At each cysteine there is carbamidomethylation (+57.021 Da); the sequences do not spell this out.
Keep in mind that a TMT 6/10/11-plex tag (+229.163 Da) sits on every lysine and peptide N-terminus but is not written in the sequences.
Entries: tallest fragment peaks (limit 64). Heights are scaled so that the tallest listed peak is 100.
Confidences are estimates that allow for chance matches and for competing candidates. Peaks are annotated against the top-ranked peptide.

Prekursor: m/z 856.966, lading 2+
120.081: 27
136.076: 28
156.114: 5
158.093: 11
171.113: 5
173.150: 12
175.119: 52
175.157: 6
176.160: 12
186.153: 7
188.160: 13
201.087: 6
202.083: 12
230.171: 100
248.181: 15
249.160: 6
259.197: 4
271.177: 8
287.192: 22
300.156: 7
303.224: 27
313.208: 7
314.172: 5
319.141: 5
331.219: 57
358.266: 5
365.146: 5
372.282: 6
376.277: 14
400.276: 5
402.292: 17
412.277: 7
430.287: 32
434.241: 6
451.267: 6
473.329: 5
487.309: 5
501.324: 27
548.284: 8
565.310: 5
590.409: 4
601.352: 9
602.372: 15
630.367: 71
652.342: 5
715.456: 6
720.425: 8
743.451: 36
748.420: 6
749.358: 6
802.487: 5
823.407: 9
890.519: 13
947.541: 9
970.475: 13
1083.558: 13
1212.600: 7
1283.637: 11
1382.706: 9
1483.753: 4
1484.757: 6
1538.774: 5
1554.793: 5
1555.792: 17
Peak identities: 175.119: y1; 451.267: y3; 565.310: y4; 652.342: y5; 823.407: y7; 970.475: y8; 1083.558: y9; 1212.600: y10; 1283.637: y11; 1382.706: y12; 331.219: b1; 430.287: b2; 501.324: b3; 630.367: b4; 743.451: b5; 890.519: b6; 947.541: b7; 158.093: y1-NH3; 271.177: y2-NH3; 434.241: y3-NH3; 548.284: y4-NH3; 749.358: y6-NH3; 412.277: b2-H2O; 303.224: a1; 402.292: a2; 473.329: a3; 602.372: a4; 715.456: a5; 171.113: VA internal; 201.087: AE internal; 202.083: NS internal; 300.156: VAE internal; 314.172: AEI internal; 319.141: FGN internal; 365.146: SNY internal; 120.081: immonium F; 136.076: immonium Y; 230.171: tag ion
Best match: TVAEIFGNSNYLR
Confidence: 99%
Modified residues: only the fixed ones; Molecular formula: C74[13C]4H122N19[15N]O23; Matched intensity: 77%; Taxon: Mus musculus; Measured neutral mass: 1711.917 Da; Residues whose order the peaks leave open: Y11-L12

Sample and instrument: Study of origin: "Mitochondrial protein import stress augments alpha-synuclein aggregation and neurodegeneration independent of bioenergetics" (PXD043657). Species: Mus musculus. Proteins were digested with trypsin. MS/MS acquired on Orbitrap Fusion Lumos.